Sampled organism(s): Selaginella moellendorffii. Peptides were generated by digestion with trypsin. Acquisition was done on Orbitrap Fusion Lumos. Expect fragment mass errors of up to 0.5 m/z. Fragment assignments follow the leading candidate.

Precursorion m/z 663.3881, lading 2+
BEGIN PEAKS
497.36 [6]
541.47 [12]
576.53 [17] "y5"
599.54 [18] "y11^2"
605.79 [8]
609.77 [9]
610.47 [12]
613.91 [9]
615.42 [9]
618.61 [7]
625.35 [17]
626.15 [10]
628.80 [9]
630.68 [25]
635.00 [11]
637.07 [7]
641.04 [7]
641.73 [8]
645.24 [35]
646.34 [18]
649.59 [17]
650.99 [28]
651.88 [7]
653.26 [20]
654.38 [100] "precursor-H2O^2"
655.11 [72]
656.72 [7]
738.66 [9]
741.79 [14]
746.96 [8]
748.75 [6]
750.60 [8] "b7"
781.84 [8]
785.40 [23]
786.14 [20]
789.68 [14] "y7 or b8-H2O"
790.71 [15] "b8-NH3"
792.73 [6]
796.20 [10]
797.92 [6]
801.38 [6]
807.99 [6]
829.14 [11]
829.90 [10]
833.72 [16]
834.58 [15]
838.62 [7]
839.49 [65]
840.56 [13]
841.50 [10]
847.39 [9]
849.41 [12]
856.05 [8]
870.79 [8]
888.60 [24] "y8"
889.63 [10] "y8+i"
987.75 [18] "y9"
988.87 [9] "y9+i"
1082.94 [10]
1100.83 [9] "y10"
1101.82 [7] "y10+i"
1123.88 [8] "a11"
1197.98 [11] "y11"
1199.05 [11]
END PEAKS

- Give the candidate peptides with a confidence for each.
  KPLVVNVGGTWR, 99%

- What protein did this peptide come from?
  protein-serine/threonine phosphatase (SELMODRAFT_271790, D8SQA0), residues 214 to 225; the same sequence is also encoded elsewhere (other genes: 1).